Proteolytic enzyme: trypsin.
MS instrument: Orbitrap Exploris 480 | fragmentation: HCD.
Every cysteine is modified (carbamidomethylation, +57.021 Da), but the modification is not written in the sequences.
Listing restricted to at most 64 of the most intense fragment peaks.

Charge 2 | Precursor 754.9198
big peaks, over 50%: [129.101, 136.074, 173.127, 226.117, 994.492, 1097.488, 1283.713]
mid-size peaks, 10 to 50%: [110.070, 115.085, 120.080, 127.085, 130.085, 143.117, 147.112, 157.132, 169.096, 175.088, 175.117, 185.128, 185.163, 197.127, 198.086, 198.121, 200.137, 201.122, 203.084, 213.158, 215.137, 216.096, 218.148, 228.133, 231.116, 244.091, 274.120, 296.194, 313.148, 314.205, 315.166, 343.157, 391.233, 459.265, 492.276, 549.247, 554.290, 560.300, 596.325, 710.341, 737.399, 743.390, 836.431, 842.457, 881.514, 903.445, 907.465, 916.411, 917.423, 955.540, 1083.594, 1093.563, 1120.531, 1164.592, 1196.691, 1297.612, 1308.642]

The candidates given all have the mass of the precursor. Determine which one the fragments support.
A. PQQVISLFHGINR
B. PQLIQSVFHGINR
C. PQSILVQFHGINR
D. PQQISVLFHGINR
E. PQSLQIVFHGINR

Selected: E, PQSLQIVFHGINR.

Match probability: 99%
Annotation:
  110.070 Imm-H
  120.080 Imm-F
  175.117 y1
  198.121 a2
  226.117 b2
  313.148 b3
  459.265 y4
  554.290 b5
  596.325 y5
  743.390 y6
  842.457 y7
  955.540 y8
  1083.594 y9
  1196.691 y10
  1283.713 y11
Likely co-fragmented peptide: AMASGVSACLATPFK (2+), giving y1 147.112, b2 203.084, b3 274.120, y3 391.233, y4 492.276, y7 836.431, y8 907.465, y9 994.492, y10 1093.563